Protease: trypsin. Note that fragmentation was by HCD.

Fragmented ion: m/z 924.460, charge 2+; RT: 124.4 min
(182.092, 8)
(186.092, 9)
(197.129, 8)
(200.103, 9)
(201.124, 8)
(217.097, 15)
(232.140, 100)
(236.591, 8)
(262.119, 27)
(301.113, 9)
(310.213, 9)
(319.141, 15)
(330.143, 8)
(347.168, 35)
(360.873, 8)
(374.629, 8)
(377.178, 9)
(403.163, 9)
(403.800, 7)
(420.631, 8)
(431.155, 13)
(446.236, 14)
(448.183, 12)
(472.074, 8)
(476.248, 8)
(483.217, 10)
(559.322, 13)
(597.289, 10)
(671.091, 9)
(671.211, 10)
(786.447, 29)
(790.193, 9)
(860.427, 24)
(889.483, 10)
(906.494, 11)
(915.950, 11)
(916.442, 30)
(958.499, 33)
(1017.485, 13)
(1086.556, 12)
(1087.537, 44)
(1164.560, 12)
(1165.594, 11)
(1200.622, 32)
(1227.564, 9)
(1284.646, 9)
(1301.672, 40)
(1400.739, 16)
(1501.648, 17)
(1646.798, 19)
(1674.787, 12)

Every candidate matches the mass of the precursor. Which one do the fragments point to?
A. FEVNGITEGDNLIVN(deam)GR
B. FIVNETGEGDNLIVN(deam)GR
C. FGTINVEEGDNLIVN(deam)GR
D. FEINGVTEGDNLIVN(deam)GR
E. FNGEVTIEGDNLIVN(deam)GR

E; FNGEVTIEGDNLIVN(deam)GR. Counting the matched b and y ions gives 8 for A, 7 for B, 7 for C, 7 for D and 13 for E.

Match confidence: very high
Assignments: 232.140 = y2, 347.168 = y3, 446.236 = y4, 559.322 = y5, 786.447 = y7, 958.499 = y9, 1087.537 = y10, 1200.622 = y11, 1301.672 = y12, 1400.739 = y13, 262.119 = b2, 319.141 = b3, 448.183 = b4, 330.143 = y3-NH3, 1284.646 = y12-NH3, 431.155 = b4-NH3, 915.950 = precursor-NH3^2, 201.124 = internal VT, 301.113 = internal NGE